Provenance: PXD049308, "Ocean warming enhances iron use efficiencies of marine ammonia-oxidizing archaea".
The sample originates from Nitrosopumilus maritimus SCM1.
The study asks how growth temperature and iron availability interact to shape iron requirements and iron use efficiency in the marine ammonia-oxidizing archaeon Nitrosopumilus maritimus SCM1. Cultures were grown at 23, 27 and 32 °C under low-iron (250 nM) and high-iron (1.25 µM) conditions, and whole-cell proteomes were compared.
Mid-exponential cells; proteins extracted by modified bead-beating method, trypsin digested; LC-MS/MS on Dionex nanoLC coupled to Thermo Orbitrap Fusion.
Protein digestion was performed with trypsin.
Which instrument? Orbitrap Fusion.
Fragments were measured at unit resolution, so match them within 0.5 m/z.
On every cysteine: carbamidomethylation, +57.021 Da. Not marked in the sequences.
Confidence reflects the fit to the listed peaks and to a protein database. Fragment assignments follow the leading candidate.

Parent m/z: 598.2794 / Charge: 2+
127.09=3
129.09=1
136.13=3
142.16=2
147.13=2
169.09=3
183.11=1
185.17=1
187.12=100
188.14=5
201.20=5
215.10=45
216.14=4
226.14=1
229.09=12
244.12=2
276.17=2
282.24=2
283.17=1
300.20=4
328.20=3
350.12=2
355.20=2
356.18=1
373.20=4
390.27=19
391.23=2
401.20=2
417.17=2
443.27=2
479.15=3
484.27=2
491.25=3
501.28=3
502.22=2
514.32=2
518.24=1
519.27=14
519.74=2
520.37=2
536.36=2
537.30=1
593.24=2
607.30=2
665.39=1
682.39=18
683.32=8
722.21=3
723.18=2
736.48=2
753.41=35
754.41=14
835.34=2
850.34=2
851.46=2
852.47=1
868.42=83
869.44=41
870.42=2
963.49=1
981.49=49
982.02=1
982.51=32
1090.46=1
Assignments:
mz,ion
136.13,Imm-Y
147.13,y1+
187.12,a2+
215.10,b2+
276.17,y2+
300.20,a3+
328.20,b3+
373.20,y3-NH3+
390.27,y3+
391.23,y3+ 13C
491.25,y8++
501.28,y4-H2O+
514.32,b5+
519.27,y4+
682.39,y5+
683.32,y5+ 13C
753.41,y6+
754.41,y6+ 13C
850.34,y7-H2O+
868.42,y7+
869.44,y7+ 13C
981.49,y8+
Possible sequences:
1) DVIDAYENEK: 99%
PTMs: none; Molecular formula: C51H78N12O21; Theoretical neutral mass: 1194.5404 Da; Precursor mass error: +3.2 ppm; Explained intensity: 79%; Backbone bonds with an ion: 8 of 9; Protein match: Elongation factor 2 (fusA, A9A4F5); Position in protein: 224-233; Taxon: Nitrosopumilus maritimus; Precursor neutral mass: 1194.544 Da